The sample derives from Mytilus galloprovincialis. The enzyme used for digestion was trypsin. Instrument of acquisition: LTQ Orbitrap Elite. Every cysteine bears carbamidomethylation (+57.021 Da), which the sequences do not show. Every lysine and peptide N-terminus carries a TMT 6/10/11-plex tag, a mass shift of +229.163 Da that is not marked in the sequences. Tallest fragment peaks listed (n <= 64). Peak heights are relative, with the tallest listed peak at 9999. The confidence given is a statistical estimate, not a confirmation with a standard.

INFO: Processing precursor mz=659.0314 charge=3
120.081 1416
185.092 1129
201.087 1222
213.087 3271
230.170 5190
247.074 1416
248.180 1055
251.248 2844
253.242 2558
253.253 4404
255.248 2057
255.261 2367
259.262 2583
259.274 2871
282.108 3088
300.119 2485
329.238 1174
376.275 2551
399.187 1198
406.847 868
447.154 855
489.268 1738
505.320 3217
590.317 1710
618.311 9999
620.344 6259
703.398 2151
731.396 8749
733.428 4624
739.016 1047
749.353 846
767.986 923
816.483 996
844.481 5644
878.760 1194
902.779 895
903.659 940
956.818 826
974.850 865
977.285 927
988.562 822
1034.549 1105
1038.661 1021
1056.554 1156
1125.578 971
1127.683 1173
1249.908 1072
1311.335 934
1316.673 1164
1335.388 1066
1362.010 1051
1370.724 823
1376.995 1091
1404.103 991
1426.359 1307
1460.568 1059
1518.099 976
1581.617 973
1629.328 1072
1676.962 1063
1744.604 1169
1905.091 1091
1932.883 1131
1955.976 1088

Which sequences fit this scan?
1. VCELLPDSVIDEK, near certain, 99%

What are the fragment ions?
230.170 → cleaved tag
282.108 → int. PDS-H2O
300.119 → int. PDS
329.238 → b(1)
376.275 → y(1)
399.187 → int. PDSV
489.268 → b(2)
505.320 → y(2)
590.317 → a(3)
618.311 → b(3)
620.344 → y(3)
703.398 → a(4)
731.396 → b(4)
733.428 → y(4)
816.483 → a(5)
844.481 → b(5)
1034.549 → y(7)
1056.554 → b(7)
1125.578 → b(8)-H2O

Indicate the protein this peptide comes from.
Importin N-terminal domain-containing protein (MGAL_10B008018, A0A8B6EVV6), residues 551 to 563.